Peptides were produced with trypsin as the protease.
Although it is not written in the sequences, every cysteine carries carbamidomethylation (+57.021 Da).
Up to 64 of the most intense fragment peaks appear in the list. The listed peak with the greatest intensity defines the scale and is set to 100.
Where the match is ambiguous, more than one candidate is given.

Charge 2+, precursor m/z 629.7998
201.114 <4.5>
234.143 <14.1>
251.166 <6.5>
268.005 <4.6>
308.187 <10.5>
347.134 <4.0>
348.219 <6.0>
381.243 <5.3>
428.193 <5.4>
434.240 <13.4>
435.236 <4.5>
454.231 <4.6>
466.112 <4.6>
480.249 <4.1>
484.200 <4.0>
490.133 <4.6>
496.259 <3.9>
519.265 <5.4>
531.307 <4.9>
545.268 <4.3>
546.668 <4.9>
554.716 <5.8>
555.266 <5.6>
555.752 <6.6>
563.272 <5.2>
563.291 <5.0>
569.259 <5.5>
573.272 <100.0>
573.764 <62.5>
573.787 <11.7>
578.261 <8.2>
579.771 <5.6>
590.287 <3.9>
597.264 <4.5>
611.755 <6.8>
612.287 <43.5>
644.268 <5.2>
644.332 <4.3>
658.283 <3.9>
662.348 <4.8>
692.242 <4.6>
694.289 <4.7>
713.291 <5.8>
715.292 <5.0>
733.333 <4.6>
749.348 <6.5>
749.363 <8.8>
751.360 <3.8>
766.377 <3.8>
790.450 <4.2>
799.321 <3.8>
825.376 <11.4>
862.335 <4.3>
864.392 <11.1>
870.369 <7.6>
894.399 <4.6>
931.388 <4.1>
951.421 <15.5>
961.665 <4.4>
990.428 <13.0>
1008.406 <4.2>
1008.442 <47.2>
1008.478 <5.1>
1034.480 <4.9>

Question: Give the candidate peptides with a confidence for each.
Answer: IHGSDSVESAEK, confident

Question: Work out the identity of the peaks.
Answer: y10 1008.44 | y9 951.42 | y10-18 990.43 | b8 825.38 | y8 864.39 | y7 749.36 | y5 563.27 | y6 662.35 | b9-18 894.40 | b6 597.26 | y6-18 644.33

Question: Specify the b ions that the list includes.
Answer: b6 and b8.

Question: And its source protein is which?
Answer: Nucleoside diphosphate kinase B (Nme2, Q01768), residues 117 to 128 (other genes whose proteins hold it: 1).

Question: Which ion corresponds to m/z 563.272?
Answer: m/z 563.272 is identified as y5, representing the last 5 residues (ESAEK), charge 1+.